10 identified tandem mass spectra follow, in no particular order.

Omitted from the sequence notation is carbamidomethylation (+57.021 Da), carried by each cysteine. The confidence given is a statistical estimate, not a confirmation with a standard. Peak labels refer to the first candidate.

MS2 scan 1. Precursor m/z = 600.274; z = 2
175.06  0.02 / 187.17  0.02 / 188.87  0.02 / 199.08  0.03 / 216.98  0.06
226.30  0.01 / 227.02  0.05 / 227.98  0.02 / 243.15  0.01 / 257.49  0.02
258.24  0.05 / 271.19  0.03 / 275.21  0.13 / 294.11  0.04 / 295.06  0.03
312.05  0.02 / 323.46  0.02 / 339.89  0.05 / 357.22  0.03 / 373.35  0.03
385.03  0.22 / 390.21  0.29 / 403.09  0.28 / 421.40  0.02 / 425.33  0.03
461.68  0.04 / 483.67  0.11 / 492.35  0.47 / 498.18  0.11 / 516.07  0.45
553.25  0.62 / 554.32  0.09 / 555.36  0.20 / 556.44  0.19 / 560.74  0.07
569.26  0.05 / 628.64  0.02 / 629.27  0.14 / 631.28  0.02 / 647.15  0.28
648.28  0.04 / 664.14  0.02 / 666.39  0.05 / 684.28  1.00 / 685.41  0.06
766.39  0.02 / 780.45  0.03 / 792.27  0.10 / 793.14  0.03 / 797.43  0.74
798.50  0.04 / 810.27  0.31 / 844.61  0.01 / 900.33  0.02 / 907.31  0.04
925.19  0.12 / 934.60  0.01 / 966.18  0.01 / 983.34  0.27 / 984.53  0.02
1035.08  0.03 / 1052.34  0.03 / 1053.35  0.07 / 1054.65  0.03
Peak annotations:
b2-H2O: 199.08
b2: 216.98
y2: 275.21
b3-H2O: 385.03
y3: 390.21
b3: 403.09
y7^2: 492.35
b4-H2O: 498.18
b4: 516.07
y4: 553.25
y4 iso1: 554.32
b5-H2O: 629.27
b5: 647.15
b5 iso1: 648.28
y5: 684.28
y5 iso1: 685.41
b6-H2O: 792.27
b6-H2O iso1: 793.14
y6: 797.43
y6 iso1: 798.50
b6: 810.27
b7-H2O: 907.31
b7: 925.19
y7: 983.34
y7 iso1: 984.53
b8: 1053.35
Suggested sequence: DTWLMYDQK [99%]
Intensity explained: 80%; Cleavages seen: 7 of 8

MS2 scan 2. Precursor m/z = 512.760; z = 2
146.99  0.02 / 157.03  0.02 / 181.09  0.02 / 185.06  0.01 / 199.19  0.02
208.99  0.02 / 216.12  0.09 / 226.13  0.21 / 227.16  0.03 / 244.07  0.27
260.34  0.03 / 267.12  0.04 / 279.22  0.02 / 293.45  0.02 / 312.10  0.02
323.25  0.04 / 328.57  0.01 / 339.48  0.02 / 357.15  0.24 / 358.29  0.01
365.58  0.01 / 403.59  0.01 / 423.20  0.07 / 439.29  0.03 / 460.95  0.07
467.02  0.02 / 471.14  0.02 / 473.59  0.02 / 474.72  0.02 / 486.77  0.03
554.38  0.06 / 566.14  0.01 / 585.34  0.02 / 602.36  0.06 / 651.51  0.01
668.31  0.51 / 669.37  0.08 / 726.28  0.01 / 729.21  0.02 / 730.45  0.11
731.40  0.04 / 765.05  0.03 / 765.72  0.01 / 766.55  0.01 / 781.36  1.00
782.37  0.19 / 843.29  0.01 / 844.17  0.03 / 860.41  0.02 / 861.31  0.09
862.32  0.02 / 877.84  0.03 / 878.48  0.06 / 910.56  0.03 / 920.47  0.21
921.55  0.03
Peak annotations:
y1: 146.99
a2: 216.12
b2-H2O: 226.13
b2: 244.07
y2: 260.34
b3: 357.15
b3 iso1: 358.29
y3: 423.20
y4: 554.38
b5: 602.36
y5: 668.31
y5 iso1: 669.37
y6: 781.36
y6 iso1: 782.37
b7-NH3: 861.31
b7-NH3 iso1: 862.32
b7: 878.48
y7: 910.56
Suggested sequence: NEINMYIK [99%]
Intensity explained: 73%; Cleavages seen: 7 of 7

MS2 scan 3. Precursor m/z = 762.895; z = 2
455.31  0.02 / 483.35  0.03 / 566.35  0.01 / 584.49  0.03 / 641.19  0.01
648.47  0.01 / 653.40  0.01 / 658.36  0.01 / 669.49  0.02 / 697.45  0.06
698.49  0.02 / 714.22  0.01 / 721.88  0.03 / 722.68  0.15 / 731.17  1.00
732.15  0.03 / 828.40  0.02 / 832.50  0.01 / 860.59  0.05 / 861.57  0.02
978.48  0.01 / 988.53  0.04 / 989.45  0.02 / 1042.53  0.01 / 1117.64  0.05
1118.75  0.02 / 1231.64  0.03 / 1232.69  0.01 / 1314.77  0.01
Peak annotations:
b4: 483.35
b5-H2O: 566.35
b5: 584.49
b6: 697.45
b6 iso1: 698.49
b7: 860.59
b7 iso1: 861.57
b8: 988.53
b8 iso1: 989.45
b9: 1117.64
b9 iso1: 1118.75
b10: 1231.64
b10 iso1: 1232.69
Suggested sequence: RNVITLYQENM(ox)K [90%]
Intensity explained: 22%; Cleavages seen: 7 of 11

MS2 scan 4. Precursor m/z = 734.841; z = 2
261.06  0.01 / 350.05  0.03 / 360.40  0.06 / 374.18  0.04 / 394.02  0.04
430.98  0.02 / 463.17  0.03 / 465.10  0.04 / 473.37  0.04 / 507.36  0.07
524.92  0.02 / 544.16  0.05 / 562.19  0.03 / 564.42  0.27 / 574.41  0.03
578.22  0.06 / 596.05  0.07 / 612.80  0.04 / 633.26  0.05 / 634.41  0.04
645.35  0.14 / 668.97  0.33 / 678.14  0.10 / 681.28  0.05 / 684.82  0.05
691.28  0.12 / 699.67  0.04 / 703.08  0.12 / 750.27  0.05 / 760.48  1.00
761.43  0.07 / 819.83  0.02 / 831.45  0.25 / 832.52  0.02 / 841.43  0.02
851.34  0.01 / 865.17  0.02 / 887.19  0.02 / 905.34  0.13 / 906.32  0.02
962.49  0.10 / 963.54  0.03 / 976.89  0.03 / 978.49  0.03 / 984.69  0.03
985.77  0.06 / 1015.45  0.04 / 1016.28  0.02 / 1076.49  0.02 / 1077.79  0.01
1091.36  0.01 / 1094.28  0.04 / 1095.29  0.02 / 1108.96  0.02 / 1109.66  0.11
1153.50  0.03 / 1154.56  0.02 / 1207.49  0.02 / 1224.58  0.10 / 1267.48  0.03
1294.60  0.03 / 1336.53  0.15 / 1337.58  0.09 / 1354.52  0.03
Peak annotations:
a4: 463.17
b4-H2O: 473.37
y4: 507.36
y5: 564.42
y6-H2O: 645.35
y12^2: 678.14
b6-H2O: 691.28
y7: 760.48
y7 iso1: 761.43
y8: 831.45
y8 iso1: 832.52
b8: 905.34
b8 iso1: 906.32
b9: 962.49
b9 iso1: 963.54
y9: 978.49
y10 or b10: 1109.66
y11: 1224.58
b12: 1294.60
Suggested sequence: IMDMM(ox)APVGFGQR [85%]; IMDM(ox)MAPVGFGQR [15%]
Same sequence; the site is what is uncertain.
Intensity explained: 57%; Cleavages seen: 8 of 12

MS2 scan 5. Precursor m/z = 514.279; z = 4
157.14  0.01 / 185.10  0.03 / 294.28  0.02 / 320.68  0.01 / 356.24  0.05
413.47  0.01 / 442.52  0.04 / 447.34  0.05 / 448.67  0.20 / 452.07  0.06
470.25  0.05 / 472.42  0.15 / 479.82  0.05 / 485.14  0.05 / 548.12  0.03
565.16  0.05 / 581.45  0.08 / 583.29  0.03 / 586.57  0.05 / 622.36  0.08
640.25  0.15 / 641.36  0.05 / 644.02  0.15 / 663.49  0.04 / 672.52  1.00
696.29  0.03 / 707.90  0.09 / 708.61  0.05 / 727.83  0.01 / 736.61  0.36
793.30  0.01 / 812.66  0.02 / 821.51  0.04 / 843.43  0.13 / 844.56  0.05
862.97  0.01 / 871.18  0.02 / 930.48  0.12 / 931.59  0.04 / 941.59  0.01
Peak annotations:
y12^3: 448.67
b5: 470.25
y13^3: 472.42
y16^3: 548.12
b6: 583.29
y10^2: 586.57
b7-H2O: 622.36
b7: 640.25
b7 iso1: 641.36
y11^2: 644.02
y12-H2O^2: 663.49
y12^2: 672.52
y13^2: 707.90
y14^2: 736.61
y16^2: 821.51
Suggested sequence: ITVVGLGAGDM(ox)DQLTIGIHK [90%]
Intensity explained: 71%; Cleavages seen: 7 of 19

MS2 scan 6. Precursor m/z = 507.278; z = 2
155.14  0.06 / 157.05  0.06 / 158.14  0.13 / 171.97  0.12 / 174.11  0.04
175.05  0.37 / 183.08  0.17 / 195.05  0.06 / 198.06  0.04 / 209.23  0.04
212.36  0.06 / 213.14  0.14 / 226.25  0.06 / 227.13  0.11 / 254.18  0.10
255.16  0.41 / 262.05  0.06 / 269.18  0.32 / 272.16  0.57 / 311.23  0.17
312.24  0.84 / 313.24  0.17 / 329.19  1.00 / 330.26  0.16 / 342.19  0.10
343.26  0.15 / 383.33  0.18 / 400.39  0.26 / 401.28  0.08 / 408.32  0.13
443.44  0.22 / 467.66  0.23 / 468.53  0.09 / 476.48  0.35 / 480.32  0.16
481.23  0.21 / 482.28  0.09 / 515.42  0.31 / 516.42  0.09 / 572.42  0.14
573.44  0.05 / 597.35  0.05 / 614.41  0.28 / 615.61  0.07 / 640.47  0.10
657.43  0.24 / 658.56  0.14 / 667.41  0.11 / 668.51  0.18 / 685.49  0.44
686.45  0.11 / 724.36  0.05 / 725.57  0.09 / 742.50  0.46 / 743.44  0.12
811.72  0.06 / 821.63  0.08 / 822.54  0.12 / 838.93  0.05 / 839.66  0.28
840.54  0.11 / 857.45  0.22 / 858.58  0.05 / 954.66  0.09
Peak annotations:
y1-H2O: 157.05
y1-NH3: 158.14
y1: 175.05
b2-H2O: 254.18
b2-NH3: 255.16
b2: 272.16
y3-H2O: 311.23
y3-NH3: 312.24
y3: 329.19
b3-NH3: 383.33
b3: 400.39
b3 iso1: 401.28
b4: 515.42
b4 iso1: 516.42
b5: 572.42
b5 iso1: 573.44
y6-NH3: 597.35
y6: 614.41
b6-H2O: 667.41
b6: 685.49
b6 iso1: 686.45
y7-H2O: 724.36
y7: 742.50
y7 iso1: 743.44
b8-H2O: 821.63
b8-NH3: 822.54
y8: 857.45
y8 iso1: 858.58
Suggested sequence: RDKDGIPGR [99%]
Intensity explained: 59%; Cleavages seen: 7 of 8

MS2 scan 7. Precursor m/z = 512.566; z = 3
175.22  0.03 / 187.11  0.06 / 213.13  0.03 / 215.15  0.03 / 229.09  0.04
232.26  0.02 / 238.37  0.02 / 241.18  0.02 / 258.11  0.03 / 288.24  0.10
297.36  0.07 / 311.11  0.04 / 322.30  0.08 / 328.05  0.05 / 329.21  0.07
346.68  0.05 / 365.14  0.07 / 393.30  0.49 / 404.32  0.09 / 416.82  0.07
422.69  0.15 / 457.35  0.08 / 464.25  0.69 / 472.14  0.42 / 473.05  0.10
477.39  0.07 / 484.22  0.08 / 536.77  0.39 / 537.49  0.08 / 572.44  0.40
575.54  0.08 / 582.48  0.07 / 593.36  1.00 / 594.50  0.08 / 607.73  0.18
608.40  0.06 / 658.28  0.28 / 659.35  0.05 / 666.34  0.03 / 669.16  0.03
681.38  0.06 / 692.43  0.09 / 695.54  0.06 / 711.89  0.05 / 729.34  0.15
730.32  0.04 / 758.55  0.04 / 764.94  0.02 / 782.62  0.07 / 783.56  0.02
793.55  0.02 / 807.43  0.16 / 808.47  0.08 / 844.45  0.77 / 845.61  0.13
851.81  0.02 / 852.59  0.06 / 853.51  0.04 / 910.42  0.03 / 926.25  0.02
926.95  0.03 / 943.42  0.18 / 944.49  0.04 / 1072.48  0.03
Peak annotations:
y1: 175.22
y2: 322.30
y6^2: 346.68
y3: 393.30
y7^2: 404.32
b8^2: 422.69
y4: 464.25
b9^2: 472.14
b10^2: 536.77
b11^2: 572.44
y5: 593.36
y5 iso1: 594.50
b12^2: 607.73
b6: 658.28
b6 iso1: 659.35
b13^2: 681.38
y6: 692.43
b7: 729.34
b7 iso1: 730.32
y7: 807.43
y7 iso1: 808.47
b8: 844.45
b8 iso1: 845.61
b9: 943.42
b9 iso1: 944.49
b10: 1072.48
Suggested sequence: M(ox)PDLNAADVEAAM(ox)R [99%]
Intensity explained: 77%; Cleavages seen: 8 of 13

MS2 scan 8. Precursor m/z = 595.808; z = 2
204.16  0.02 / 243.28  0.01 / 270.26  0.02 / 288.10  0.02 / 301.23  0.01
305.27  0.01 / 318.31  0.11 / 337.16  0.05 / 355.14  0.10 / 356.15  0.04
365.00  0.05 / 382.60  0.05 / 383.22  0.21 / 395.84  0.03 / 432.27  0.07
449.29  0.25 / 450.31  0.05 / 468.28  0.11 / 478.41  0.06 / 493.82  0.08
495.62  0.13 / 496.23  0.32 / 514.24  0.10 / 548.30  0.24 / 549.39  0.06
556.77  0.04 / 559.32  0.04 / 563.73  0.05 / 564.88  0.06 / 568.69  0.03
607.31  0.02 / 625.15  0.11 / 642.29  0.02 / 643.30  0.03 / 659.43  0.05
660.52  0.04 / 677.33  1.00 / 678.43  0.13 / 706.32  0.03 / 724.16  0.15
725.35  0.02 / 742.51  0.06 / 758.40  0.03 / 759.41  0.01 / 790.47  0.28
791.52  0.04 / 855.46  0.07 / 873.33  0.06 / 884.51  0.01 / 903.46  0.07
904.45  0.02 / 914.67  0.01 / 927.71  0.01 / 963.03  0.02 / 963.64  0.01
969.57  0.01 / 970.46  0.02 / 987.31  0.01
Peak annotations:
y2: 204.16
b3-H2O: 270.26
y3: 318.31
b4-H2O: 383.22
y7^2: 395.84
y4-NH3: 432.27
y4: 449.29
y4 iso1: 450.31
b5-H2O: 496.23
b5: 514.24
y5: 548.30
y5 iso1: 549.39
b6-H2O: 625.15
b6: 643.30
y6-H2O: 659.43
y6: 677.33
y6 iso1: 678.43
b7: 742.51
y7: 790.47
y7 iso1: 791.52
b8-H2O: 855.46
b8: 873.33
y8: 903.46
y8 iso1: 904.45
Suggested sequence: EGTLIEVMNGK [99%]
Intensity explained: 72%; Cleavages seen: 7 of 10

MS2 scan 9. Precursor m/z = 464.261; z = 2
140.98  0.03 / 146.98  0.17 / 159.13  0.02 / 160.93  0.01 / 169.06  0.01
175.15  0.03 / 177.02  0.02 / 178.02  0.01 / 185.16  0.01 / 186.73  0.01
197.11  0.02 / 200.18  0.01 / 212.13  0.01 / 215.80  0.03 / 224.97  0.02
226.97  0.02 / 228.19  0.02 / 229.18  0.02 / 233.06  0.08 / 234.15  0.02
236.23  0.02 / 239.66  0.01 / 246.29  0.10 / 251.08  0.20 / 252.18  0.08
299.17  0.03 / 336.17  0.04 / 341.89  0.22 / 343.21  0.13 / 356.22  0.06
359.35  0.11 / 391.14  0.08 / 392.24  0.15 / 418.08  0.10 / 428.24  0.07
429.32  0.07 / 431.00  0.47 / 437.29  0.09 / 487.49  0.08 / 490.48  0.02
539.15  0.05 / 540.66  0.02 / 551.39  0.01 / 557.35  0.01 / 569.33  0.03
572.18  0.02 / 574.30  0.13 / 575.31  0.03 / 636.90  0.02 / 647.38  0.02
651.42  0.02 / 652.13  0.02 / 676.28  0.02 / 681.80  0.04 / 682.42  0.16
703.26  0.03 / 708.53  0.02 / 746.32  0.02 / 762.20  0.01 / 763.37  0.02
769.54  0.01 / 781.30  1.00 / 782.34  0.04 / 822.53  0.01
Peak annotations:
y1: 146.98
y2-H2O: 228.19
y2: 246.29
b3-H2O: 336.17
y3: 359.35
y4: 487.49
b5: 569.33
y5: 574.30
y5 iso1: 575.31
b6: 682.42
b7: 781.30
b7 iso1: 782.34
Suggested sequence: (pyro)-QLESQLVK [99%]
Intensity explained: 43%; Cleavages seen: 5 of 7

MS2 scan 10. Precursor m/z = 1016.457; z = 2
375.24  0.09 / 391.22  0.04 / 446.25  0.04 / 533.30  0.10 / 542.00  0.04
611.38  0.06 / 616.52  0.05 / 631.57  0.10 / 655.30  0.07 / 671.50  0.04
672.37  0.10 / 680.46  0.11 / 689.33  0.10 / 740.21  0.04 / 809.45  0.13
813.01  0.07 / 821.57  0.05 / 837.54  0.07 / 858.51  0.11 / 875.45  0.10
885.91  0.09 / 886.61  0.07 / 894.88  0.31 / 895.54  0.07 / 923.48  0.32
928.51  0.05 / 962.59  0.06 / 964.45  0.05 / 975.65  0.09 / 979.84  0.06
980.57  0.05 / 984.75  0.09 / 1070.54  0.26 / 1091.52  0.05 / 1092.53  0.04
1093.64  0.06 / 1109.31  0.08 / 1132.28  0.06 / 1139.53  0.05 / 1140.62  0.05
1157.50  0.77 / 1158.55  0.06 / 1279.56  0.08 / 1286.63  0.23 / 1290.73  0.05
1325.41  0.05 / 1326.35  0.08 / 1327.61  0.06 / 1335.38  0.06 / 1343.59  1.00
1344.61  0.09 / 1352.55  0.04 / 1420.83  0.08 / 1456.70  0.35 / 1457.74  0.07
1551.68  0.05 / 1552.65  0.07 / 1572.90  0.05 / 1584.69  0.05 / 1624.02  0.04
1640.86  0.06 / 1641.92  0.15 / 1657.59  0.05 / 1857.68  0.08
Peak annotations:
y3: 375.24
b3: 391.22
y4: 446.25
y5: 533.30
b6-NH3: 672.37
y6: 680.46
b6: 689.33
y7: 809.45
y15^2: 821.57
b8-NH3: 858.51
b8: 875.45
y16-H2O^2: 885.91
y16^2: 894.88
y8: 923.48
b9: 962.59
y9: 1070.54
b10-H2O: 1091.52
y10-H2O: 1139.53
y10: 1157.50
y10 iso1: 1158.55
y11: 1286.63
y12: 1343.59
y12 iso1: 1344.61
b12: 1352.55
y13: 1456.70
y13 iso1: 1457.74
y14: 1584.69
y15: 1641.92
b15: 1657.59
b17: 1857.68
Suggested sequence: NEFGQLGESFNEM(ox)SASLR [99%]
Intensity explained: 71%; Cleavages seen: 15 of 17

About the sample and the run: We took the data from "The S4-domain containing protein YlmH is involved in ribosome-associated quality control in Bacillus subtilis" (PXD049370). The biological source of the sample is Bacillus subtilis subsp. subtilis str. 168. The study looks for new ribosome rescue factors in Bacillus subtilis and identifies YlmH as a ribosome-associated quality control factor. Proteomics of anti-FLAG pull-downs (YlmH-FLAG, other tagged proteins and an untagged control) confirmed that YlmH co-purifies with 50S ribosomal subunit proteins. FLAG-tagged protein pulled down with anti-FLAG M2 beads from LB-grown cells, SDS-PAGE, in-gel trypsin digestion, C18 cleanup; Easy-nLC 1200, 50 cm C18 column, 60 min gradient, Q Exactive Plus, HCD, label-free. Digestion protease: trypsin. Instrument of acquisition: Q Exactive Plus. The fragment scans are low resolution (about ±0.5 m/z).